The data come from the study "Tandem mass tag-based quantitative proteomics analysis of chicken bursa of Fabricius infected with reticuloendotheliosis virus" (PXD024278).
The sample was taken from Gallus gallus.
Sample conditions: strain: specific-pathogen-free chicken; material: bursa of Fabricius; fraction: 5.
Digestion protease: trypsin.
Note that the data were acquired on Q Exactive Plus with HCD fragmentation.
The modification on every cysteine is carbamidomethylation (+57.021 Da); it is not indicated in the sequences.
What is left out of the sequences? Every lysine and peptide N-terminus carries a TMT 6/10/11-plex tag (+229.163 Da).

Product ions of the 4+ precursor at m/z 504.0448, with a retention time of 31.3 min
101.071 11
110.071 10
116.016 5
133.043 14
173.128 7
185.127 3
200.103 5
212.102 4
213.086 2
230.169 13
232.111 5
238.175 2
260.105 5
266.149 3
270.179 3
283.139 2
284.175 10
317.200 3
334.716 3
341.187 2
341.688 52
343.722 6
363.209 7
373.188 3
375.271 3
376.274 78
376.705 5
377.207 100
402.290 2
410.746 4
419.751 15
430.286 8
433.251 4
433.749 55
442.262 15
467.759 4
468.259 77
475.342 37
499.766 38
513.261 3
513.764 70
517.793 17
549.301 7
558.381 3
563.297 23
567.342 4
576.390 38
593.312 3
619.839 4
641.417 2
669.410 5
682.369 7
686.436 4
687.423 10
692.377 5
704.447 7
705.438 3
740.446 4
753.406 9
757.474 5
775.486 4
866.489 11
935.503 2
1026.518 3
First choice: SLHDALCVLAQTVK
How sure: high
Modifications: only the fixed ones | Molecular formula: C83[13C]8H155N21[15N]2O25S | Calculated monoisotopic mass: 2012.1494 Da | Bonds covered: 13 of 13 | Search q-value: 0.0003 | Organism: Gallus gallus | Stretches of unproven order: none
Matched peaks:
101.071	imm. Q
110.071	imm. H
133.043	imm. C(cam)
185.127	internal-AL
200.103	internal-AQ
230.169	tag ion
232.111	internal-CV-CO
238.175	y2++
260.105	internal-CV
284.175	b3++
317.200	b1
341.688	b4++
343.722	y4-H2O++
373.188	internal-LCV
376.274	y1
377.207	b5++
402.290	a2
430.286	b2
433.749	b6++
475.342	y2
513.764	b7++
558.381	y3-H2O
563.297	b8++
567.342	b3
576.390	y3
619.839	b9++
682.369	b4
686.436	y4-H2O
687.423	y4-NH3
704.447	y4
753.406	b5
757.474	y5-H2O
775.486	y5
866.489	b6
1026.518	b7